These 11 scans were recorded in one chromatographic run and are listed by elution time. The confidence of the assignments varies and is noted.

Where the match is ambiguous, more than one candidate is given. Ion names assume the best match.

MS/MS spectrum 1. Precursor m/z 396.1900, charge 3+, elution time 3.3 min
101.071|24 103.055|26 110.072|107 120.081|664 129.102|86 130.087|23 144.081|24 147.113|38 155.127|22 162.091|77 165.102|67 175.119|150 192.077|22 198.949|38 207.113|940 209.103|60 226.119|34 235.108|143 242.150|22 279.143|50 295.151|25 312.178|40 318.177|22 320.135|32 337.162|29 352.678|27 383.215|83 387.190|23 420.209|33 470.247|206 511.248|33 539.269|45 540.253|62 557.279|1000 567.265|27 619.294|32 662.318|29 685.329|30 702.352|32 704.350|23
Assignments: immonium Q 101.071 | immonium H 110.072 | immonium F 120.081 | y1-H2O 129.102 | y1-NH3 130.087 | y1 147.113 | y3 318.177 | internal AHQ 337.162 | y7 2+ 420.209 | y6-NH3 685.329 | y6 702.352
Peptide call: FQ[Deamidated]AHQQQGNK
Estimated confidence: 85%
PTMs: deamidation on Q2; Intensity explained: 24%; Backbone bonds with an ion: 4 of 9; Taxon: Homo sapiens; Measured neutral mass: 1185.548 Da

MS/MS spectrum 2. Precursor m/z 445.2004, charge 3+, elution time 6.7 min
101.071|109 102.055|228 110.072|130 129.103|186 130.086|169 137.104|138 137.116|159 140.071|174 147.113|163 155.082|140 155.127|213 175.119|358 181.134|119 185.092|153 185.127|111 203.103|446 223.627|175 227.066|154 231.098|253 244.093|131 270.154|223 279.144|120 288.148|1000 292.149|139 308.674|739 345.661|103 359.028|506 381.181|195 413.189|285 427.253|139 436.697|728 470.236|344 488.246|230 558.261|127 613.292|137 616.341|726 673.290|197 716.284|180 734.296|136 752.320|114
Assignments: immonium Q 101.071 | immonium E 102.055 | y1-H2O 129.103 | y1-NH3 130.086 | y1 147.113 | a2 203.103 | b2 231.098 | y5 2+ 308.674 | internal DPRT 470.236 | y5 616.341
Peptide call: TEEDQDPRTDK
Estimated confidence: 90%
PTMs: none; Intensity explained: 33%; Backbone bonds with an ion: 3 of 10; Taxon: Homo sapiens; Measured neutral mass: 1332.579 Da

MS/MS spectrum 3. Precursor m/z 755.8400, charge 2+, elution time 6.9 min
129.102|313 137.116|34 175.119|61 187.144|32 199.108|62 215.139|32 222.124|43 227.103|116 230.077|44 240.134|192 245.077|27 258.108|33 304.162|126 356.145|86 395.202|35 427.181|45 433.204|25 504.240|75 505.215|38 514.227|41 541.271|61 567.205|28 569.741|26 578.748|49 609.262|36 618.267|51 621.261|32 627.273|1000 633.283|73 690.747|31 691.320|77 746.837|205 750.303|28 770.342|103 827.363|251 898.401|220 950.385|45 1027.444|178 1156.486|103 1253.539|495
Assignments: y1 175.119 | internal PE-CO 199.108 | internal PE 227.103 | b2-H2O 240.134 | internal EAG 258.108 | y2 304.162 | internal PEE 356.145 | internal PEEA 427.181 | y3 433.204 | y4 504.240 | y9-H2O 2+ 505.215 | y9 2+ 514.227 | y10-H2O 2+ 569.741 | y10 2+ 578.748 | y11-H2O 2+ 618.267 | internal PEEAGH 621.261 | y11 2+ 627.273 | y5 633.283 | y12 2+ 691.320 | prec-H2O 2+ 746.837 | y6 770.342 | y7 827.363 | y8 898.401 | y9 1027.444 | y10 1156.486 | y11 1253.539
Peptide call: EKPEEAGHEAEER
Estimated confidence: 99%
PTMs: none; Intensity explained: 83%; Backbone bonds with an ion: 12 of 12; Taxon: Homo sapiens; Measured neutral mass: 1509.665 Da

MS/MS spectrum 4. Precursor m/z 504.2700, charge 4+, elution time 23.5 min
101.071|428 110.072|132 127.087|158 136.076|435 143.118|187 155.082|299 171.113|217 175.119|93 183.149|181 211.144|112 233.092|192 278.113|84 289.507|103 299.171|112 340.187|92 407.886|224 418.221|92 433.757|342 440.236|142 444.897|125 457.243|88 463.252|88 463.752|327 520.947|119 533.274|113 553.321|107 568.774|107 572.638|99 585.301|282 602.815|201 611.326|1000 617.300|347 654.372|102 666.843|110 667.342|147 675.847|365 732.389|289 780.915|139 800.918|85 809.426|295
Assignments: immonium Q 101.071 | internal PG-CO 127.087 | a2 143.118 | internal PG 155.082 | b2 171.113 | y1 175.119 | internal PL-CO 183.149 | internal PL 211.144 | y8 3+ 289.507 | b3 299.171 | internal PLE 340.187 | y11 3+ 407.886 | y8 2+ 433.757 | y14 3+ 520.947 | b6-NH3 533.274 | y11-NH3 2+ 602.815 | y11 2+ 611.326 | y12-H2O 2+ 666.843 | y12-H2O 2+ M+1 667.342 | y12 2+ 675.847 | y13 2+ 732.389 | y14 2+ 780.915 | y15-NH3 2+ 800.918 | y15 2+ 809.426
Peptide call: VAQPGPLEPEEPRAGGRPR with an M+1 precursor
Estimated confidence: 90%
PTMs: none; Intensity explained: 66%; Backbone bonds with an ion: 9 of 18; Taxon: Homo sapiens; Measured neutral mass: 2013.051 Da (M+1 peak)

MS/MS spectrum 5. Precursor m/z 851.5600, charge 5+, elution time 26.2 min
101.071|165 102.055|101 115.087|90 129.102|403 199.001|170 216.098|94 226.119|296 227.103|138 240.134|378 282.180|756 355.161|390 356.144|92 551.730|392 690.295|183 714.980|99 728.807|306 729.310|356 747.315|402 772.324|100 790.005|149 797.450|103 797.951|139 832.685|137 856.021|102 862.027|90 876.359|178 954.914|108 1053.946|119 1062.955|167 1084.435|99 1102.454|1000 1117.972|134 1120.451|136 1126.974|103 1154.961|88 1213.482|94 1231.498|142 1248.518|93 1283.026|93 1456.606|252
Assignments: immonium Q 101.071 | a1 102.055 | y1-H2O 129.102 | internal SQ 216.098 | internal PQ 226.119 | internal PE 227.103 | b2-H2O 240.134 | internal PQE 355.161 | internal PEE 356.144 | y10 2+ 551.730 | y6 690.295 | y13 2+ 728.807 | y7-H2O 729.310 | y7 747.315 | y14 2+ 772.324 | b22 3+ 832.685 | y8 876.359 | b17 2+ 954.914 | b19-H2O 2+ 1053.946 | b19 2+ 1062.955 | y10-H2O 1084.435 | y10 1102.454 | b20-H2O 2+ 1117.972 | b20 2+ 1126.974 | y11-H2O 1213.482 | y11 1231.498 | b22 2+ 1248.518 | b23-H2O 2+ 1283.026 | y13 1456.606
Peptide call: EKPEEAGHEAEERGETETDQNESQSPQEPEEGPSEDDK
Estimated confidence: 90%
PTMs: none; Intensity explained: 77%; Backbone bonds with an ion: 11 of 37; Taxon: Homo sapiens; Measured neutral mass: 4252.764 Da

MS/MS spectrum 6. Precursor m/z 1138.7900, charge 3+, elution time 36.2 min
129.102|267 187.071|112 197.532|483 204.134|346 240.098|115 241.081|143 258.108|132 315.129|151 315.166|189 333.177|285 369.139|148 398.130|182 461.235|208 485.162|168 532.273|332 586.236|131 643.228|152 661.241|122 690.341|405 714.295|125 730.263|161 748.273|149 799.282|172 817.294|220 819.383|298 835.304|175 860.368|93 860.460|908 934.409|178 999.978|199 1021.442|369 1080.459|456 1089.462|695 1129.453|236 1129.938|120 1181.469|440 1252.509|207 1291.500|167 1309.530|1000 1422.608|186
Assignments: y1-H2O 129.102 | b2 187.071 | y2 204.134 | internal EQ-H2O 240.098 | internal EQ 258.108 | internal QEG 315.129 | y3-H2O 315.166 | y3 333.177 | b5-H2O 398.130 | y4 461.235 | b6-H2O 485.162 | y5 532.273 | internal PTEEE 586.236 | b8-H2O 643.228 | b8 661.241 | y7 690.341 | internal PTEEEQ 714.295 | b9-H2O 730.263 | b9 748.273 | b10-H2O 817.294 | y8 819.383 | b10 835.304 | y9 934.409 | y10 1021.442 | y11 1181.469 | y12 1252.509 | b14 1291.500 | y13 1309.530 | y14 1422.608
Peptide call: EGGGDSSASSPTEEEQEQ[Deamidated]GEIGAC[Carbamidomethyl]SDEGTAQEGK
Estimated confidence: 50%
Could also be: EGGGDSSASSPTEEEQ[Deamidated]EQGEIGAC[Carbamidomethyl]SDEGTAQEGK - 30%; EGGGDSSASSPTEEEQEQGEIGAC[Carbamidomethyl]SDEGTAQEGK with an M+1 precursor - 20%
Taxon: Homo sapiens; Measured neutral mass: 3413.348 Da

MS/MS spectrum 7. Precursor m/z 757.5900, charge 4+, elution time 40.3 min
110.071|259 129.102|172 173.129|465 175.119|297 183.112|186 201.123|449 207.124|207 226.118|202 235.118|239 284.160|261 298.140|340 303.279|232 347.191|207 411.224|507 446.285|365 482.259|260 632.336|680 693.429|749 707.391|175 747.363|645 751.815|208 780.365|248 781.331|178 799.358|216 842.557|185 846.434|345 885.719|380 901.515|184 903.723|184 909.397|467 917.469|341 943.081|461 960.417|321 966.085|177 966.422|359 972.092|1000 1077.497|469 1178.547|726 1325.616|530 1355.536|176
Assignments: immonium H 110.071 | a2 173.129 | y1 175.119 | b2-H2O 183.112 | b2 201.123 | internal PH-CO 207.124 | internal PH 235.118 | b3-H2O 284.160 | y5 632.336 | y6 747.363 | y13 2+ 780.365 | y7 846.434 | y22 3+ 885.719 | y23 3+ 909.397 | y8 917.469 | y24 3+ 943.081 | y25 3+ 972.092 | y9 1077.497 | y10 1178.547 | y11 1325.616
Peptide call: ISTASGDGRHYC[Carbamidomethyl]YPHFTC[Carbamidomethyl]AVDTENIR
Estimated confidence: 99%
PTMs: carbamidomethylation on C12 and carbamidomethylation on C18; Intensity explained: 62%; Backbone bonds with an ion: 13 of 25; Taxon: Homo sapiens; Measured neutral mass: 3026.331 Da

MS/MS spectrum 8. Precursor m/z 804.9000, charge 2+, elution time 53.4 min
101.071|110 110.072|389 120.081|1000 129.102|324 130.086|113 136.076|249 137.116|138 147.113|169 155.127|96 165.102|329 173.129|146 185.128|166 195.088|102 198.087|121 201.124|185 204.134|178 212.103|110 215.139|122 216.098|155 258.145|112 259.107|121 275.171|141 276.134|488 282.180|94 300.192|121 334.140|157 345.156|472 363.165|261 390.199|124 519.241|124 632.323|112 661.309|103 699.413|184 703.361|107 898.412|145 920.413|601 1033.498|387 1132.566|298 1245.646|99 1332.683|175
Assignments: immonium Q 101.071 | immonium F 120.081 | y1-H2O 129.102 | y1-NH3 130.086 | y1 147.113 | internal SI-CO 173.129 | internal AL 185.128 | internal QS-H2O 198.087 | internal SI 201.124 | internal QS 216.098 | y2-NH3 258.145 | b2-NH3 259.107 | y2 275.171 | b2 276.134 | internal SIV-H2O 282.180 | internal SIV 300.192 | b3-H2O 345.156 | b3 363.165 | y3 390.199 | y4 519.241 | y5 632.323 | y6 703.361 | y8 920.413 | y9 1033.498 | y10 1132.566 | y11 1245.646 | y12 1332.683
Peptide call: FQSIVIGC[Carbamidomethyl]ALEDQK with an M+1 precursor
Estimated confidence: 90%
PTMs: carbamidomethylation on C8; Intensity explained: 73%; Backbone bonds with an ion: 11 of 13; Taxon: Homo sapiens; Measured neutral mass: 1607.785 Da (M+1 peak)

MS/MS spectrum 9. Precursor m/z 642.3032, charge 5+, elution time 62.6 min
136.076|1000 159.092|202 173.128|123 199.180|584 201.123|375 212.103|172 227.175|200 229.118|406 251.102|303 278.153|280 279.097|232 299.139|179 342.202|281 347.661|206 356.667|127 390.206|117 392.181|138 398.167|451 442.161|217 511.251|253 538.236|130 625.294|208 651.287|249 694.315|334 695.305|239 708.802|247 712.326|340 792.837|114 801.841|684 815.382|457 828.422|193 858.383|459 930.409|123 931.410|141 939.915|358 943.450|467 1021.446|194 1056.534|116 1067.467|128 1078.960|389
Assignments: immonium Y 136.076 | immonium W 159.092 | internal SI-CO 173.128 | internal IL-CO 199.180 | internal SI 201.123 | b2 212.103 | internal IL 227.175 | internal LD 229.118 | internal DY-CO 251.102 | y2 278.153 | internal DY 279.097 | internal LLD 342.202 | internal LDY 392.181 | b4 398.167 | internal DYY 442.161 | b5 511.251 | internal DHRE 538.236 | b6 625.294 | y10 2+ 651.287 | b7-H2O 694.315 | b7-NH3 695.305 | y11 2+ 708.802 | b7 712.326 | y12-H2O 2+ 792.837 | y12 2+ 801.841 | y6 815.382 | y13 2+ 858.383 | y7 930.409 | y14-NH3 2+ 931.410 | y14 2+ 939.915 | y15 2+ 1021.446 | y8 1067.467 | y16 2+ 1078.960
Peptide call: PNGEINSILLDYYLWDYAHDHREDMK
Estimated confidence: 99%
PTMs: none; Intensity explained: 88%; Backbone bonds with an ion: 16 of 25; Taxon: Homo sapiens; Measured neutral mass: 3206.480 Da

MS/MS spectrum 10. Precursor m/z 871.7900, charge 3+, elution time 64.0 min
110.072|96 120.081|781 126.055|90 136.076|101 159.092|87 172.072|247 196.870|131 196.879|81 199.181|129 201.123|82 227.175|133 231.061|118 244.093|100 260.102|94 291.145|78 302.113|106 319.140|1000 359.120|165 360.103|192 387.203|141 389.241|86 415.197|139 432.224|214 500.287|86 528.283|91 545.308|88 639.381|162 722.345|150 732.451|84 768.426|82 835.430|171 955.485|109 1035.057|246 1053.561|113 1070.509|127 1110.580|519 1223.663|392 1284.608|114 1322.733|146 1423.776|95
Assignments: immonium H 110.072 | immonium F 120.081 | b2 172.072 | internal LL-CO 199.181 | internal TV 201.123 | internal LL 227.175 | internal GGE 244.093 | a3 291.145 | b3-NH3 302.113 | b3 319.140 | y3 389.241 | b4-NH3 415.197 | b4 432.224 | b5-NH3 528.283 | b5 545.308 | y5 639.381 | y6 768.426 | y9 1053.561 | y10 1110.580 | y11 1223.663 | y12 1322.733 | y13 1423.776
Peptide call: NGFLLLNDSNTTVLGGEVEHLIEK with an M+1 precursor
Estimated confidence: 85%
PTMs: none; Intensity explained: 68%; Backbone bonds with an ion: 12 of 23; Taxon: Homo sapiens; Measured neutral mass: 2612.348 Da (M+1 peak)

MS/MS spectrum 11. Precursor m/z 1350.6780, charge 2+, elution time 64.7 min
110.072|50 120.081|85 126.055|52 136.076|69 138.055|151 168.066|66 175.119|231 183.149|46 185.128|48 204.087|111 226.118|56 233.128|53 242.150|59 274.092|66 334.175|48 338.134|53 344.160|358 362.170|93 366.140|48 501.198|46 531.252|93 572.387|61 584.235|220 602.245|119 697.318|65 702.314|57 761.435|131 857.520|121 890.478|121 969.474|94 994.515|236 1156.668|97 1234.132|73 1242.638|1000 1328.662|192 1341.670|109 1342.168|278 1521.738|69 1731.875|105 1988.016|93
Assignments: y1 175.119 | internal AL 185.128 | b5 531.252 | b7 702.314 | y7 761.435 | y8 890.478 | b10 969.474 | y25-NH3 2+ 1234.132 | y25 2+ 1242.638 | prec-H2O 2+ 1341.670 | prec-NH3 2+ 1342.168 | y15 1521.738 | y17 1731.875
Peptide call: TDTGRGNGPLPLGGSGLMEEMSALLAR
Estimated confidence: 90%
PTMs: none; Intensity explained: 47%; Backbone bonds with an ion: 8 of 26; Taxon: Homo sapiens; Measured neutral mass: 2699.341 Da

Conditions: Sample: Homo sapiens. Peptides were generated by digestion with trypsin. Fragmentation type: HCD.